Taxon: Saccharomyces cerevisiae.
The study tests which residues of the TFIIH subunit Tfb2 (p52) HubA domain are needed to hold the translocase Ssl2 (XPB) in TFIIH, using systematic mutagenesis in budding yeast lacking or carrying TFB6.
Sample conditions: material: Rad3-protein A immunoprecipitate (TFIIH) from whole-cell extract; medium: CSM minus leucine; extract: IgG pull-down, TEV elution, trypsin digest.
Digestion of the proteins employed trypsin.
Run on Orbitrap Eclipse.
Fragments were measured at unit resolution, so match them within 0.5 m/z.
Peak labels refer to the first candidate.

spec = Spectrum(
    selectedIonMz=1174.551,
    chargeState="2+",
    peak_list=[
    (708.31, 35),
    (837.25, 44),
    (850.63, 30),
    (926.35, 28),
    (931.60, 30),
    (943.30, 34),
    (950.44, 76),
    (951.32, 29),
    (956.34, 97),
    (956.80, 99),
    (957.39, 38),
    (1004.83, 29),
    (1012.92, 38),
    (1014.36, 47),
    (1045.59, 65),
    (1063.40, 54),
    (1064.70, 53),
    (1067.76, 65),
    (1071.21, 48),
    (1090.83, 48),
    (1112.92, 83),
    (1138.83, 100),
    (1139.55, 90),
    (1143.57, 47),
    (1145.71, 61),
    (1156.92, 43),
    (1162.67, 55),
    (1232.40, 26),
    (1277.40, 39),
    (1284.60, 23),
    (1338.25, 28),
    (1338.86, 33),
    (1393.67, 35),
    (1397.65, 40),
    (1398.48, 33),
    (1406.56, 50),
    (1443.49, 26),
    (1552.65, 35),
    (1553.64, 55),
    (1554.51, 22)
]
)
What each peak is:
y6 708.31
y7 837.25
y8 950.44
y9 1063.40
y10 1162.67
y11 1277.40
y13 1552.65
y14++ 850.63
y16++ 956.34
y19++ 1138.83
b8 943.30
b9 1071.21
y17-H2O++ 1004.83
y8 isotope 951.32
Shortlist:
1. AYSDPDFFQDVILEFETSPK [0.99]
PTMs: none; Molecular formula: C109H154N22O36; Calculated mass: 2347.0896 Da; Taxon: Saccharomyces cerevisiae